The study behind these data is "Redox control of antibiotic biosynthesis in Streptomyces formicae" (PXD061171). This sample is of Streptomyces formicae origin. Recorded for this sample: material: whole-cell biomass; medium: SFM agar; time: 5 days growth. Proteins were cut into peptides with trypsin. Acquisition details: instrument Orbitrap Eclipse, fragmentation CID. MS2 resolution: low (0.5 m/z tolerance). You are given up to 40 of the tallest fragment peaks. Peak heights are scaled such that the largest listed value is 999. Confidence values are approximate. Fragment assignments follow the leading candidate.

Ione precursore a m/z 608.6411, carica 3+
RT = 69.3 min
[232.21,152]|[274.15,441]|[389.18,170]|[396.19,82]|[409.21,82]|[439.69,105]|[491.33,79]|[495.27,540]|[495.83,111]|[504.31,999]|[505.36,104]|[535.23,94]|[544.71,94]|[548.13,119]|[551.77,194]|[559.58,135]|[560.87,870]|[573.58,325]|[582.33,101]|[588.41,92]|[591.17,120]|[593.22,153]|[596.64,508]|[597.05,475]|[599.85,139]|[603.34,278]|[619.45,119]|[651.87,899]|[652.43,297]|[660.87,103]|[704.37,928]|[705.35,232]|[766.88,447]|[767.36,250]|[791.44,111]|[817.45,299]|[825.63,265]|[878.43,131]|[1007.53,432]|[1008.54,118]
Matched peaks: [(274.15, "y(2) +VR"), (389.18, "y(3) +D"), (603.34, "y(5) +VD"), (704.37, "y(6) +T"), (817.45, "y(7) +L"), (409.21, "y(7)++"), (491.33, "b(1) +[TMTpro]-W"), (619.45, "b(2) +Q"), (791.44, "b(4) +DG"), (878.43, "b(5) +S"), (1007.53, "b(6) +E"), (560.87, "b(7)++ +L"), (660.87, "b(9)++ +TV"), (825.63, "b(12)++ +DDV"), (495.27, "b(6)-H2O++"), (551.77, "b(7)-H2O++"), (651.87, "b(9)-H2O++"), (766.88, "b(11)-H2O++"), (504.31, "y(4) or b(6)++"), (705.35, "y(6) iso1"), (1008.54, "b(6) iso1")]
Best match: [TMTpro]-WQDGSELTVDDVR
Assignment confidence: firm, 99%
PTMs: a TMTpro tag on the N-terminus; Formula: C72[13C]7H123N19[15N]2O28; Error: -0.4 ppm; Bonds covered: 11 of 12; Protein match: ABC transport protein BldKB (KY5_5222c, A0A291QEL2); Position in protein: 146-158; Species: Streptomyces formicae; Observed mass: 1822.901 Da